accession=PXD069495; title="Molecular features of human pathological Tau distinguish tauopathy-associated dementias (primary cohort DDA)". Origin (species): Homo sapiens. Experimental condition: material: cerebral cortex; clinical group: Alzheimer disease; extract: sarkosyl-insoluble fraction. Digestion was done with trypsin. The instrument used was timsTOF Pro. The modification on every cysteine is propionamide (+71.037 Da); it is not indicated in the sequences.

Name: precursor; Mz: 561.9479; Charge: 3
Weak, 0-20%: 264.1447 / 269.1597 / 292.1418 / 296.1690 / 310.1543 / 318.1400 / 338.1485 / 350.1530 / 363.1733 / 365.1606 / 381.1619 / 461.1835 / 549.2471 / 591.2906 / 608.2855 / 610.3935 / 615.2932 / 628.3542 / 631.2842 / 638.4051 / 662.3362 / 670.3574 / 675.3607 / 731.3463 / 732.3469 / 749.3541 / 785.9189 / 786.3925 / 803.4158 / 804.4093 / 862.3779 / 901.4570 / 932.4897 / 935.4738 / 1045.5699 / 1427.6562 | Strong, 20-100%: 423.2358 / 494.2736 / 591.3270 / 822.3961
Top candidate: SIAQYWLGCPAPGHL
P(correct): 0.90
Other candidates: none found
Mods: only the fixed ones
Formula: C78H114N20O20S
Monoisotopic mass: 1682.8239 Da
Precursor error: -1.2 ppm
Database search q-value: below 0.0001
Protein's organism: Homo sapiens
Neutral mass: 1682.822 Da
Order taken from the database: S1-W6, G8-C9, P12-G13, H14-L15
Peak identities:
269.1597  y2
292.1418  int PGH
296.1690  y6++
350.1530  int YW
423.2358  y4
494.2736  y5
549.2471  int AQYW
591.2906  int QYWL
591.3270  y6
731.3463  b6-H2O
732.3469  b6-NH3
749.3541  b6
822.3961  y8
901.4570  b8-H2O
935.4738  y9